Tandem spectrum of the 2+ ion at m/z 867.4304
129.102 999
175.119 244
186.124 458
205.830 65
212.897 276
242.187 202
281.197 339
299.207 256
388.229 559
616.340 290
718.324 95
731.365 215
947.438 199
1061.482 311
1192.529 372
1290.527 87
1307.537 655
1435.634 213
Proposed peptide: GKLKDMNTDDLDAAAR, probability 50%; or GKLKDMNTDDIDAAAR, probability 50%
The sequence fits with Ile and with Leu.
Annotation (first sequence):
mz,ion
175.12,y1
186.12,b2
242.19,internal-KL
281.20,b3-H2O
299.21,b3
388.23,y4
616.34,y6
718.32,y13^2
731.37,y7
947.44,y9
1061.48,y10
1192.53,y11
1290.53,y12-NH3
1307.54,y12
1435.63,y13

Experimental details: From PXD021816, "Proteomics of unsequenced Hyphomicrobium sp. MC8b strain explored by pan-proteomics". Source species: Hyphomicrobium sp. MC8b. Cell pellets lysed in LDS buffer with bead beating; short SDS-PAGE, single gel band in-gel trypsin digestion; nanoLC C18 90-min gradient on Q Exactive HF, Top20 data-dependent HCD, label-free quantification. Recorded for this sample: strain: MC8b; material: cells; medium: mineral minimal medium; time: exponential phase; genome: PRJEB40967. Proteolysis: trypsin. Source instrument: Q Exactive HF.